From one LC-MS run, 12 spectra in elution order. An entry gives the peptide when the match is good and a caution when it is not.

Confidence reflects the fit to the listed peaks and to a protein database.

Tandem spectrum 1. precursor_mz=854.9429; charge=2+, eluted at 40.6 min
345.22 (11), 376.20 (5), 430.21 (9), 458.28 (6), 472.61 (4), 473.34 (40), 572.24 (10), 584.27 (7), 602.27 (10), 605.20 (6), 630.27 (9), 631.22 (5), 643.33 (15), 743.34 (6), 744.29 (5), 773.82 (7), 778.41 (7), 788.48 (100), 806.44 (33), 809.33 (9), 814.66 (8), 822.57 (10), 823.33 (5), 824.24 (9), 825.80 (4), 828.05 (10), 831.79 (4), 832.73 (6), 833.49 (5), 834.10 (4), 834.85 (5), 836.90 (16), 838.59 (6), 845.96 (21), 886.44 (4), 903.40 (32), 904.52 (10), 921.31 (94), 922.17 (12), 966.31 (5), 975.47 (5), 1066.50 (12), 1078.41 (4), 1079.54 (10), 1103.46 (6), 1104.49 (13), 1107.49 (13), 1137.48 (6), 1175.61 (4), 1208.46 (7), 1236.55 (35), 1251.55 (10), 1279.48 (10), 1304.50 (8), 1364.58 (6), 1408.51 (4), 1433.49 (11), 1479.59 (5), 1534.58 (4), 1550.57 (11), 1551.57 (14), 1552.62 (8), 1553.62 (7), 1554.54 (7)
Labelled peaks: 788.48 y5, 921.31 b6, 473.34 y2, 1236.55 b9, 806.44 b5, 903.40 y6, 845.96 prec-H2O++, 643.33 b4, 1107.49 b8, 1066.50 y7, 922.17 b6 13C, 345.22 b1, 602.27 y3, 1079.54 a8, 572.24 b3, 1251.55 y9, 904.52 y6 13C, 430.21 a2, 778.41 a5, 1208.46 a9, 584.27 y3-H2O, 1137.48 y8, 458.28 b2, 1364.58 y10, 376.20 y1, 886.44 y6-NH3
Hits: {"(+229.16)-DINAYN(+0.98)GEEPK(+229.16)": 0.99}
Matched intensity: 66%; Residues whose order the peaks leave open: G7-E8

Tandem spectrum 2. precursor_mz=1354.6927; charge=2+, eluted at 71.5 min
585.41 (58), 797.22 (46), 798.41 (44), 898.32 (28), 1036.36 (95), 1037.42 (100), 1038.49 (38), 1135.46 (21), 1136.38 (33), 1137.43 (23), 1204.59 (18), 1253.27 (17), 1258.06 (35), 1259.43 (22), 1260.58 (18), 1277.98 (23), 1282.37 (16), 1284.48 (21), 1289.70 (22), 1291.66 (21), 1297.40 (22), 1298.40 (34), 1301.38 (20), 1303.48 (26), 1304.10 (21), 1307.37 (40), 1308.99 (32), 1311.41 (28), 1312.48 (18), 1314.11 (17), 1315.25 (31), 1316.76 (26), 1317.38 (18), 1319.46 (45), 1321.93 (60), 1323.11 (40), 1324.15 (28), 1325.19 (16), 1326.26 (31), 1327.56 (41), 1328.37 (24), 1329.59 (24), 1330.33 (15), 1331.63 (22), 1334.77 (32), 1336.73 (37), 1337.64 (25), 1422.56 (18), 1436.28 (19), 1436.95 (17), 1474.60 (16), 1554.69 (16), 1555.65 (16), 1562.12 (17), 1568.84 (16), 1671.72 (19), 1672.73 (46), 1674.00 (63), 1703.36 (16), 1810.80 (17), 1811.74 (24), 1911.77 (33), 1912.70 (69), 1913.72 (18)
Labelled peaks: 1036.36 y10, 585.41 b3, 797.22 b5, 898.32 b6, 1259.43 b9, 1135.46 y11, 1671.72 b13, 1260.58 b9 13C, 1555.65 b12-NH3, 1554.69 b12-H2O
Hits: {"(+229.16)-NLQPDTPYTITVVPVYSEGDGGR selected as M+1": 0.85}
Matched intensity: 18%; Residues whose order the peaks leave open: N1-Q3, P4-D5, P7-T9, I10-V12, P14-R23

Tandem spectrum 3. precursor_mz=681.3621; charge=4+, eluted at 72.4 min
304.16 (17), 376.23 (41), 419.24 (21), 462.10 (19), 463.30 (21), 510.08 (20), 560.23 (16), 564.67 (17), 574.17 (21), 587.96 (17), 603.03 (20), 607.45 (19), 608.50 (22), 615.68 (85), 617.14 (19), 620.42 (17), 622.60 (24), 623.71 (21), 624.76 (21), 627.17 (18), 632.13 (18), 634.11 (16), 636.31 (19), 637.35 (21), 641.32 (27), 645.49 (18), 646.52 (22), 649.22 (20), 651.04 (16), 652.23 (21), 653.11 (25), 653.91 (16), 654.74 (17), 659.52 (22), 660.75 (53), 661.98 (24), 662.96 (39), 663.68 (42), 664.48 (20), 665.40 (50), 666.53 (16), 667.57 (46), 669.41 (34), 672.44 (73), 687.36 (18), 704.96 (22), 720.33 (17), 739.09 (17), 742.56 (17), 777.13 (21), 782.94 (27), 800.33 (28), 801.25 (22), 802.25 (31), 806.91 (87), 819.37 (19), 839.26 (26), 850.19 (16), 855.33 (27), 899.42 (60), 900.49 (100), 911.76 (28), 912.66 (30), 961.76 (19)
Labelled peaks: 806.91 b17+++, 672.44 y8++, 899.42 b7, 911.76 y12++, 800.33 b6, 839.26 y6, 574.17 b4, 419.24 y3, 819.37 y10++, 687.36 b5, 304.16 y2
Hits: {"(+229.16)-TDGALLVNAM(+15.99)FFK(+229.16)PHWDER selected as M+1": 0.95}
Matched intensity: 22%; Residues whose order the peaks leave open: T1-A4, N8-A9, M10-F11, F12-K13, P14-W16, E18-R19

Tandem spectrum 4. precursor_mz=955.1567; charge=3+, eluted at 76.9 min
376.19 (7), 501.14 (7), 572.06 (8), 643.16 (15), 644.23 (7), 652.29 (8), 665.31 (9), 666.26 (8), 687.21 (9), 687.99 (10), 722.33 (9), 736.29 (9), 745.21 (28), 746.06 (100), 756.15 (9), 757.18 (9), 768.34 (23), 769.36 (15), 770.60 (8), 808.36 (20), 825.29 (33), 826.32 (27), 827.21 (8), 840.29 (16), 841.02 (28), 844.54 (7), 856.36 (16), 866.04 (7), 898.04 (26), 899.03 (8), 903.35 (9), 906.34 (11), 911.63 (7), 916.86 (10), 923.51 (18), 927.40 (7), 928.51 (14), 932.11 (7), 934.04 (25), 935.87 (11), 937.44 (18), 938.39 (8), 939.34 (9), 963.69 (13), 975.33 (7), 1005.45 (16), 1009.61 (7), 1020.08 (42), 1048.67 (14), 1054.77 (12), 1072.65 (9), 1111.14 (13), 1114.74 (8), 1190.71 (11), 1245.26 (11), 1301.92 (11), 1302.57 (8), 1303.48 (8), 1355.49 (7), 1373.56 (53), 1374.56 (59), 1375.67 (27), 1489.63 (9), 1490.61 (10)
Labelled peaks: 1373.56 b11, 825.29 y8, 745.21 y14++, 768.34 y7, 808.36 y8-NH3, 769.36 y7 13C, 906.34 b15++, 1490.61 y14 13C, 1489.63 y14, 736.29 b12++ or y14-H2O++, 687.21 a5 or b11++, 1303.48 b10 13C, 1302.57 b10, 1355.49 b11-H2O, 844.54 b6, 501.14 a3
Hits: {"(+229.16)-ELGEGEETDLAPPEDLLGPPQALSR selected as M+1": 0.90}
Matched intensity: 25%; Residues whose order the peaks leave open: E1-E6, E7-L10, P12-D15, P19-R25

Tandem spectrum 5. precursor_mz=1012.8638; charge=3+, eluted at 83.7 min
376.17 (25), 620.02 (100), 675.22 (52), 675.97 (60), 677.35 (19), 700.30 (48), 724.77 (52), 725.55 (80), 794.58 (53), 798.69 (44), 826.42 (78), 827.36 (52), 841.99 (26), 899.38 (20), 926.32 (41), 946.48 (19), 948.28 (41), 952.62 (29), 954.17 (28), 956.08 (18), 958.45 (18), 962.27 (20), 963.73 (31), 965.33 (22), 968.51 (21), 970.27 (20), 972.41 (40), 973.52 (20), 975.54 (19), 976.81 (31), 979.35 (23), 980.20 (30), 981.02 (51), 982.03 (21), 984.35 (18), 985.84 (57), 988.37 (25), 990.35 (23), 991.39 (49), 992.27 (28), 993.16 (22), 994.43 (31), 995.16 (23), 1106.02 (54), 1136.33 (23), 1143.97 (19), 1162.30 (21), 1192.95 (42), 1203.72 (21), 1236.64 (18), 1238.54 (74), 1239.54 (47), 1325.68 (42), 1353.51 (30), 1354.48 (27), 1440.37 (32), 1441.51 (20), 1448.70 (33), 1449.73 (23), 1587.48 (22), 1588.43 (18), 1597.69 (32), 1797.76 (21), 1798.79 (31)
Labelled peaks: 620.02 y9++, 826.42 b5, 1238.54 y9, 1106.02 y18++, 794.58 y12++, 827.36 b5 13C, 724.77 b11++, 991.39 b16++, 1239.54 y9 13C, 798.69 b12++, 1192.95 b19++, 948.28 b15++, 926.32 y6, 1448.70 b11, 1440.37 y11, 1353.51 y10, 1354.48 y10 13C, 841.99 b13++, 376.17 y1, 1449.73 b11 13C, 1587.48 y12, 1162.30 y19++, 1797.76 b14, 1441.51 y11 13C, 899.38 b14++, 677.35 y10++, 1236.64 b9 or b20++, 1588.43 y12 13C
Hits: {"(+229.16)-LEQILPNAQLVFSDPSQC(+57.02)DSSTK(+229.16) selected as M+1": 0.90}
Matched intensity: 50%; From protein: F-BAR domain only protein 2 (FCHO2, A0A4X1SLS8); Residues: 623-645; Species: Sus scrofa; Residues whose order the peaks leave open: L1-I4, P6-V11, C18-D19, S20-T22

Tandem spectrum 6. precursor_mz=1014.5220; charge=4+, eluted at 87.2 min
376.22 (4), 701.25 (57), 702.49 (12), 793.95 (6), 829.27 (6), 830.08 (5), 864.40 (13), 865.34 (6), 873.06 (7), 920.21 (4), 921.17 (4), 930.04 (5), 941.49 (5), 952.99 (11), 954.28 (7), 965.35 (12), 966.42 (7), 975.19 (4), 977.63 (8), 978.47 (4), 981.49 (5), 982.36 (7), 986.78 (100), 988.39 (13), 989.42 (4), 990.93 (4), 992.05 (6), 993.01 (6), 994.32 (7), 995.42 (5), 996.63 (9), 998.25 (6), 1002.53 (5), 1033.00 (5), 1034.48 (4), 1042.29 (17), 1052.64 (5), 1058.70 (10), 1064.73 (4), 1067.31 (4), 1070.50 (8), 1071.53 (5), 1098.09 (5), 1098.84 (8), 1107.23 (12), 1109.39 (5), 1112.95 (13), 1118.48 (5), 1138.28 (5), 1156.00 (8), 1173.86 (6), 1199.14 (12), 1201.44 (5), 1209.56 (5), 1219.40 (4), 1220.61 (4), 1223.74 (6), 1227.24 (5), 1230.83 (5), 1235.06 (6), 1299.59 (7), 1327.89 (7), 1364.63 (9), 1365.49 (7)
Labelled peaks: 986.78 b16++, 701.25 y4, 1042.29 y16++, 864.40 y5, 1199.14 y19++, 965.35 y6, 1070.50 b7, 1156.00 y18++, 966.42 y6 13C, 1299.59 b9, 865.34 y5 13C, 941.49 b6, 1071.53 b7 13C, 376.22 y1
Hits: {"(+229.16)-AWVNQLETQTGEASNLPYDVTTEQALTYPEVK(+229.16) selected as M+1": 0.90}
Matched intensity: 45%; Residues whose order the peaks leave open: A1-L6, T8-Q9, T10-A13, N15-L16, P17-L26, P29-V31

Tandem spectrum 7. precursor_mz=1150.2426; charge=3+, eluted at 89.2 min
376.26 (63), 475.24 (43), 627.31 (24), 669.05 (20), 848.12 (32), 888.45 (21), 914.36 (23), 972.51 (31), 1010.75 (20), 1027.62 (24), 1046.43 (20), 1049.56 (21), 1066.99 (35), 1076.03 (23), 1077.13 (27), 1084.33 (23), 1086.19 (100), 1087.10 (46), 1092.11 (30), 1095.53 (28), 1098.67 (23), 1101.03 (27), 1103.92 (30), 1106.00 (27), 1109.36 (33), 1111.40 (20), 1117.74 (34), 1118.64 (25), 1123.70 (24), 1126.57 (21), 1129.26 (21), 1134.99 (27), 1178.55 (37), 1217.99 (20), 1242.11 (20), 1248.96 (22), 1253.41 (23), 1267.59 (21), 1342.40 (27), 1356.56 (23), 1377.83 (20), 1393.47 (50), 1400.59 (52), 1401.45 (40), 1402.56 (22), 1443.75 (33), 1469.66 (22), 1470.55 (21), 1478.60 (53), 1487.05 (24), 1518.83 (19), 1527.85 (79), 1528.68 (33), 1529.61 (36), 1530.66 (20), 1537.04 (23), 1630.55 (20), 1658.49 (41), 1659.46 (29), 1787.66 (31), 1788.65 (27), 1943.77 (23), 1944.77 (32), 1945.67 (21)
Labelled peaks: 1086.19 b17++, 1527.85 b25-H2O++, 376.26 y1, 1400.59 b10, 1393.47 b22++, 475.24 y2, 1401.45 b10 13C, 1178.55 y8, 1529.61 b11, 1443.75 b23++, 1944.77 b15 13C, 972.51 b15++, 1787.66 b13, 1077.13 b17-H2O++, 1788.65 b13 13C, 1487.05 b24++, 1027.62 b16-H2O++, 1943.77 b15, 1537.04 b25++, 914.36 b6, 1126.57 b18-H2O++, 1267.59 y20++, 1049.56 y7, 1530.66 b11 13C
Hits: {"(+229.16)-VEEEVVEEEVEEEGVQVVEEQETSVK(+229.16) selected as M+1": 0.90}
Matched intensity: 46%; From protein: Nucleolar protein 58 (NOP58, A0A0B8RSI3); Residues: 468-493; Species: Sus scrofa; Residues whose order the peaks leave open: V1-V6, E7-V10, G14-V15, Q16-V17, E20-E22

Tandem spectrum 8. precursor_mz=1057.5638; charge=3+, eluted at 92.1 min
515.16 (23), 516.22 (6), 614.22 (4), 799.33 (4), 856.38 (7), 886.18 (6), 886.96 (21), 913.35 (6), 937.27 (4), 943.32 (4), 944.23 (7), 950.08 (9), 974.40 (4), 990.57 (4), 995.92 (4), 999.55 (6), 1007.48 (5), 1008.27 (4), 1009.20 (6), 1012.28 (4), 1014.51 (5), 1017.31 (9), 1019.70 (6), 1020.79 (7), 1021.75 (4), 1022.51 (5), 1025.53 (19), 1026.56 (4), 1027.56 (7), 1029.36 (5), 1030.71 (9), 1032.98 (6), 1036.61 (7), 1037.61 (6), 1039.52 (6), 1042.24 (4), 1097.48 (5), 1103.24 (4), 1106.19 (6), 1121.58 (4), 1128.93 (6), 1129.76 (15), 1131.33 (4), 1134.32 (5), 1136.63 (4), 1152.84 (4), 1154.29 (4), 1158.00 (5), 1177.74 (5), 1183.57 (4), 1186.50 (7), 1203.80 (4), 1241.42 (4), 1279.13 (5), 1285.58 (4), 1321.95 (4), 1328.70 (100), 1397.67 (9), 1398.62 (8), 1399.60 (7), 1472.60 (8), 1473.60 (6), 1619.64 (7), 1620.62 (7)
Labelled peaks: 1328.70 b23++, 515.16 y4, 950.08 b15-H2O++, 1472.60 b11, 856.38 y8, 913.35 y9, 1473.60 b11 13C, 516.22 y4 13C, 1097.48 b8, 614.22 y5, 799.33 y7
Hits: {"(+229.16)-VIQEPTSLM(+15.99)DIFPTVVQLGGGQVPQDR selected as M+1": 0.80, "(+229.16)-VIQEP(+15.99)TSLMDIFPTVVQLGGGQVPQDR selected as M+1": 0.05}
Same sequence; the site is what is uncertain.

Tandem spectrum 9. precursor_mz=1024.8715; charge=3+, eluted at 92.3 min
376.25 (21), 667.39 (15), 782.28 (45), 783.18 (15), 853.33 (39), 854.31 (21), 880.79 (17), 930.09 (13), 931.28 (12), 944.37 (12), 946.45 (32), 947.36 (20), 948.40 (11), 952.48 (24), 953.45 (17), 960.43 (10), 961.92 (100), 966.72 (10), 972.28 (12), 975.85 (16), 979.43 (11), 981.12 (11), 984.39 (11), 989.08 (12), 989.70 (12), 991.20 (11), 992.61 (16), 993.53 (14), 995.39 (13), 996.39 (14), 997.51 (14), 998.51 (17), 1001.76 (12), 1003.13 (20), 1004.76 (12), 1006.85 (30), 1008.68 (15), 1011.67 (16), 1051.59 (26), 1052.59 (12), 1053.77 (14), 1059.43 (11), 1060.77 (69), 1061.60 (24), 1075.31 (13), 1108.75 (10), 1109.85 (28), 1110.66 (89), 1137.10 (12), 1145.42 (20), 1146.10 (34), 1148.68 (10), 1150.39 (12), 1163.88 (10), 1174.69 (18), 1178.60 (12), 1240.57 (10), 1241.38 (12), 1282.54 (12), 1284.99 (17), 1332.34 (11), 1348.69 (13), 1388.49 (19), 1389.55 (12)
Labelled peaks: 961.92 b16++, 1060.77 b18++, 782.28 y4, 853.33 y5, 946.45 b8, 1051.59 y7, 952.48 y6, 854.31 y5 13C, 376.25 y1, 1145.42 b20++, 947.36 b8 13C, 1388.49 b12, 953.45 y6 13C, 667.39 y3, 783.18 y4 13C, 1348.69 b23++, 1052.59 y7 13C, 1389.55 b12 13C
Hits: {"(+229.16)-SGGDLTSVDPMVLEQYVVVADYQK(+229.16) selected as M+1": 0.80, "(+229.16)-SGGDLTSVDPMVLEQ(+0.98)YVVVADYQK(+229.16)": 0.10}
Either deamidation, or the instrument picked a heavier isotope.

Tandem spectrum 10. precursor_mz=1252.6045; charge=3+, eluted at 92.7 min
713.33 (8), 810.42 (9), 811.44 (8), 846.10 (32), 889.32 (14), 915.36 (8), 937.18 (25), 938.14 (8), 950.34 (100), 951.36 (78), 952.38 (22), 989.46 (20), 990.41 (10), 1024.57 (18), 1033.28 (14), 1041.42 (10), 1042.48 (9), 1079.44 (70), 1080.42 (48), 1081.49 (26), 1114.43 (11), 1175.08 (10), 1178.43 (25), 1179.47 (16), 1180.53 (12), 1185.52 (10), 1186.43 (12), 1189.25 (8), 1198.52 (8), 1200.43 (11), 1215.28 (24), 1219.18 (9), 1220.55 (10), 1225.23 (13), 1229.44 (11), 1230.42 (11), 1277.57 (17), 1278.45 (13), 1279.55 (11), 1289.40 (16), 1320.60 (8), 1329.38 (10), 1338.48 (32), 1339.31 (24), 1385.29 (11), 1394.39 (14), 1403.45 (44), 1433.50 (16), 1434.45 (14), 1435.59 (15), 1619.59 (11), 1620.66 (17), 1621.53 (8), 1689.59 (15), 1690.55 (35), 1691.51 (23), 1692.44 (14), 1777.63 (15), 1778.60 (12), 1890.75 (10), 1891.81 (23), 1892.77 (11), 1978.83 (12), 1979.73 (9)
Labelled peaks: 950.34 y8, 1079.44 y9, 1080.42 y9 13C, 1690.55 b14, 1338.48 b24++, 846.10 b14++, 1178.43 y10, 1691.51 b14 13C, 989.46 b17++ or y18++, 1277.57 y11, 1433.50 b12, 1179.47 y10 13C, 1777.63 b15, 1689.59 y15, 889.32 y16++ or b15++, 1033.28 b18++, 1434.45 b12 13C, 1278.45 y11 13C, 1778.60 b15 13C, 1619.59 b13, 1890.75 b16, 1041.42 b8, 713.33 b5, 1198.52 b10-NH3
Hits: {"(+229.16)-LPSSVAQESSSMWASLSSPDAEVVEPDFSSIER selected as M+2": 0.70, "(+229.16)-LPSSVAQ(+0.98)ESSSMWASLSSPDAEVVEPDFSSIER selected as M+1": 0.20}
Either deamidation, or the instrument picked a heavier isotope.
From protein: Inverted formin 2 (INF2, A0A286ZUJ0); Residues: 60-92; Species: Sus scrofa

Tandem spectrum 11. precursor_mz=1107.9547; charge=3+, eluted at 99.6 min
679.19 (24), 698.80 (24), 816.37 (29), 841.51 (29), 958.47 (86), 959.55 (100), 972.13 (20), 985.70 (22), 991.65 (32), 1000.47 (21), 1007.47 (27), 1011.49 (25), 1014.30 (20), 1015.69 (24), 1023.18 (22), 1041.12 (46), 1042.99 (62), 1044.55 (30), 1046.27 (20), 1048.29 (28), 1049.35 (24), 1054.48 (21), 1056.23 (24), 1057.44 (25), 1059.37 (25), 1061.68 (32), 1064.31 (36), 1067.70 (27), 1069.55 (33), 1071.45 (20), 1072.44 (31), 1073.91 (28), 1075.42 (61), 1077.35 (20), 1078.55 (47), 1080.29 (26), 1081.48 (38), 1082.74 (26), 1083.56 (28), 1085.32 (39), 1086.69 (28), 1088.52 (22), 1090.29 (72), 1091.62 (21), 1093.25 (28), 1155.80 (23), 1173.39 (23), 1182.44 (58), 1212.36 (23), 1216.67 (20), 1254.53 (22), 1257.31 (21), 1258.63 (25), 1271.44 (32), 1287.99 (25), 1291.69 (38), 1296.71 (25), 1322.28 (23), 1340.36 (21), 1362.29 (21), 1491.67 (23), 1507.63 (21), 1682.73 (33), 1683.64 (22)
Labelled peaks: 958.47 b6, 1182.44 y19++, 1069.55 y17++, 841.51 y13++, 816.37 y5, 1057.44 y7, 679.19 y4
Hits: {"(+229.16)-TWVTLQPEQTILPLVDEALQHTTTK(+229.16) selected as M+1": 0.50}

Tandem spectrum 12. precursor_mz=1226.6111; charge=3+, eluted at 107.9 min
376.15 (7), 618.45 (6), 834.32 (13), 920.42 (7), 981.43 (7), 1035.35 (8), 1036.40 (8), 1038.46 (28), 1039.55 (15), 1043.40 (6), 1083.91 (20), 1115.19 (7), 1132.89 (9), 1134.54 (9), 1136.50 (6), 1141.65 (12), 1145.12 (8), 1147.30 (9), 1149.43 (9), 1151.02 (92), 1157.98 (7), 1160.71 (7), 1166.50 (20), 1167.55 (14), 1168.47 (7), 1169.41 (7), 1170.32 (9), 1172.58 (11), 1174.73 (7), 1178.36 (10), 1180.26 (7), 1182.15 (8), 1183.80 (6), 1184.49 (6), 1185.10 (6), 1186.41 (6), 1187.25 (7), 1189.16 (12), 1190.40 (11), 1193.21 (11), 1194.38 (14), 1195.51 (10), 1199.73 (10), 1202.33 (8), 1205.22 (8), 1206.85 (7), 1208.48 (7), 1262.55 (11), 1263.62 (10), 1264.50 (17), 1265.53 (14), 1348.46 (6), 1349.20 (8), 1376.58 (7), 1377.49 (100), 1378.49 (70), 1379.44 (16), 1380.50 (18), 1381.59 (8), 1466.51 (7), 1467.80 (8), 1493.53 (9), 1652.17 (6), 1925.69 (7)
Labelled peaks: 1377.49 b10, 1151.02 y19++, 1378.49 b10 13C, 1038.46 y7, 1166.50 y8, 1083.91 b18-H2O++ or b18-NH3++, 1380.50 y10, 1264.50 b9, 1039.55 y7 13C, 1167.55 y8 13C, 1265.53 y9, 834.32 y5, 1141.65 y19-H2O++, 1493.53 y11, 1149.43 y8-NH3 or b19++, 1381.59 y10 13C, 376.15 y1, 981.43 y6, 1376.58 y23-H2O++, 618.45 y3, 1348.46 b23++
Hits: {"(+229.16)-GQDDDFEDLLPSSSFSTLLDVQGFSELEK(+229.16) selected as M+1": 0.90}
Matched intensity: 58%; Residues whose order the peaks leave open: G1-L9, P11-L18, S25-E26, L27-E28

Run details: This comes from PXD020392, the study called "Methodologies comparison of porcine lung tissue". The sample analysed here came from Sus scrofa domesticus. Conditions of this sample: material: lung tissue; tmt mix: control and hydrogen sulfide inhalation lung samples; fraction: fraction 4. Protease for the digest: trypsin. Fragmentation: CID; instrument: Orbitrap Fusion Lumos. Low-resolution MS/MS; allow 0.5 m/z on fragment masses.